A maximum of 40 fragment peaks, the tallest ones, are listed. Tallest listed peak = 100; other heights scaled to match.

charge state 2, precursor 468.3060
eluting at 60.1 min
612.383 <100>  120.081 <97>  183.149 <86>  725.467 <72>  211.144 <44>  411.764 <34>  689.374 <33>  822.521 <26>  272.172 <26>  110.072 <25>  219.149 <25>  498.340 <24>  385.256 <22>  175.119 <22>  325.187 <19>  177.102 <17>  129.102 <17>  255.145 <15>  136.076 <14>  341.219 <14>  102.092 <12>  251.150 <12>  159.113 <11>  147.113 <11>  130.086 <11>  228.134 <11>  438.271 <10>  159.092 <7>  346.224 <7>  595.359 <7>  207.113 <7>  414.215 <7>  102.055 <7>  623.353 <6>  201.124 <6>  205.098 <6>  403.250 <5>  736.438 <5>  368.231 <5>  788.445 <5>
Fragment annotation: y1 +R (175.119); y2 +P (272.172); y3 +L (385.256); y4 +I (498.340); y5 +N (612.383); y6 +L (725.467); y7 +P (822.521); y7++ (411.764); b2 +LP (211.144); b4 +LN (438.271); y2-NH3 (255.145); y3-NH3 (368.231); y5-NH3 (595.359); y7-NH3++ (403.250); a2 (183.149); LN internal (228.134); PLN internal (325.187); LNI internal (341.219)
Proposed peptide: LPLNILPR, secure
Elemental formula: C44H78N12O10
Monoisotopic mass: 934.5964 Da
Precursor mass error: +1.1 ppm
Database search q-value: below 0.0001
Protein match: glycerol kinase (Dmel\CG8298, Q7JY99)
Measured neutral mass: 934.597 Da

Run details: The sample material stems from Drosophila melanogaster. Protein digestion was performed with trypsin. Tandem mass spectra were obtained on Q Exactive by means of HCD fragmentation.